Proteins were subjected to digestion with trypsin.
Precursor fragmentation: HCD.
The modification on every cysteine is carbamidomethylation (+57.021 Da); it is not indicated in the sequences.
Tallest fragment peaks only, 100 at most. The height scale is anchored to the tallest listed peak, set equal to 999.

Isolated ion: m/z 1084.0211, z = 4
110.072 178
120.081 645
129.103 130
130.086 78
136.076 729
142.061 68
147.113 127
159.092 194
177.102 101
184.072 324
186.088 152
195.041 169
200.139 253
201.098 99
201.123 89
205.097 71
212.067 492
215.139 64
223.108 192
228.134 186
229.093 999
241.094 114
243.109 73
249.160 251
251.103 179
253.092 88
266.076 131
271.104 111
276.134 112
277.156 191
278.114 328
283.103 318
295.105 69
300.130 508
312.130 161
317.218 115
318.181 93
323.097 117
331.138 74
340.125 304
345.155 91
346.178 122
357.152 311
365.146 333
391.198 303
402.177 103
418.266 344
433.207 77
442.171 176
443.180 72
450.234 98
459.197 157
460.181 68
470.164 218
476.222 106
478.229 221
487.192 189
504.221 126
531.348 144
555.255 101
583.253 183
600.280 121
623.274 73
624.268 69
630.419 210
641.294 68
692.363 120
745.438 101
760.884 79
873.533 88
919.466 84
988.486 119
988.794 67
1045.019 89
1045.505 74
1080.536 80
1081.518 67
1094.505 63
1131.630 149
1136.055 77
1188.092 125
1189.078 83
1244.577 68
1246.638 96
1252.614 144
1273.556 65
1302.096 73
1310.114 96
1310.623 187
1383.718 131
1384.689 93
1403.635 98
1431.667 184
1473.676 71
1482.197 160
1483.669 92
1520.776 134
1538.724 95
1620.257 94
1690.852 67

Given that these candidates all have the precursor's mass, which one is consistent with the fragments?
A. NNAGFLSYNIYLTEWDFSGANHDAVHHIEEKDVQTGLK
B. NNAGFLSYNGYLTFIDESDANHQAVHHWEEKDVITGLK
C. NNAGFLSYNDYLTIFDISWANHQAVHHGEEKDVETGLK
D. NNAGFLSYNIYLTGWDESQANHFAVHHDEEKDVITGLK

Best fit: D
The matched b and y ions number 14 for A, 12 for B, 8 for C and 30 for D.

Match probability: 0.99
Matched peaks: imm H = 110.07, imm F = 120.08, y_1-H2O = 129.10, y_1-NH3 = 130.09, imm Y = 136.08, y_1 = 147.11, imm W = 159.09, internal GF-CO = 177.10, internal NA = 186.09, internal NI-CO = 200.14, a_2 = 201.10, y_4-NH3++ = 201.12, internal GF = 205.10, b_2-NH3 = 212.07, internal LT = 215.14, internal SY-CO = 223.11, internal NI = 228.13, b_2 = 229.09, internal NAG = 243.11, internal IY-CO = 249.16, internal SY = 251.10, internal HD = 253.09, internal AGF = 276.13, internal IY = 277.16, internal YN = 278.11, b_3-NH3 = 283.10, b_3 = 300.13, y_3 = 317.22, internal GFL = 318.18, b_4-NH3 = 340.13, internal TGW = 345.16, b_4 = 357.15, internal SYN = 365.15, internal YNI = 391.20, y_4 = 418.27, internal TGWD = 460.18, a_5 = 476.22, internal LSYN = 478.23, b_5-NH3 = 487.19, b_5 = 504.22, y_5 = 531.35, b_6-NH3 = 600.28, y_6 = 630.42, y_12++ = 692.36, y_7 = 745.44, y_13++ = 760.88, y_8 = 873.53, y_16++ = 919.47, y_26+++ = 988.49, y_18++ = 1045.02, y_19++ = 1080.54, b_10 = 1094.51, y_10 = 1131.63, y_20-NH3++ = 1136.06, y_21++ = 1188.09, y_11 = 1246.64, y_22++ = 1252.61, y_23++ = 1310.11, y_23++ 13C = 1310.62, y_12 = 1383.72, y_25++ = 1431.67, y_26-NH3++ = 1473.68, y_26++ = 1482.20, y_13 = 1520.78, y_27++ = 1538.72, y_28++ = 1620.26, y_15 = 1690.85